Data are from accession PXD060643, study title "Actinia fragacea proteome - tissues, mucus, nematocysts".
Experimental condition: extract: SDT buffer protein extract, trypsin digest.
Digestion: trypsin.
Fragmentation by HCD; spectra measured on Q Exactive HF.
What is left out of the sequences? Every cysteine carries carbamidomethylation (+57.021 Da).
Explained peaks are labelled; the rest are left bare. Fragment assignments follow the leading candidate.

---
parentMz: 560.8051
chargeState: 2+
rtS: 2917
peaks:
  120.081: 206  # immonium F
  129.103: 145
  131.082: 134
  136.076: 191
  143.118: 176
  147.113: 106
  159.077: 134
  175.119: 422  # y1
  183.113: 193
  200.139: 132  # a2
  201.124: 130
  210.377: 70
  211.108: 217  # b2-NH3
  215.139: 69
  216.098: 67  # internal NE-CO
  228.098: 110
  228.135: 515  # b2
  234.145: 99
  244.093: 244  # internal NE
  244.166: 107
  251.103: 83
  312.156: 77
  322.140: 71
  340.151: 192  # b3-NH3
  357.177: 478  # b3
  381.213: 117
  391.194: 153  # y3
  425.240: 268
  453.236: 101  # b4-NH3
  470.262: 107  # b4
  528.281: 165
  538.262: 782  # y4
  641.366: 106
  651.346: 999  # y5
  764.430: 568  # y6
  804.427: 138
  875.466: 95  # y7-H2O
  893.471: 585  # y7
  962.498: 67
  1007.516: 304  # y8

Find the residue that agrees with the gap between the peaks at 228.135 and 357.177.
The peaks are 129.042 apart, matching glutamate (E) with residue mass 129.043.

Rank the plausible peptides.
LNELLFTDR, 99%

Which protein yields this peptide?
Uncharacterized protein LOC116305274 (LOC116305274, A0A6P8IYI5, Actinia tenebrosa), residues 71 to 79.

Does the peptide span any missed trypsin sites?
Missed cleavages: none.

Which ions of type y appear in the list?
y1, y3, y4, y5, y6, y7 and y8.

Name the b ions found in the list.
b2, b3 and b4.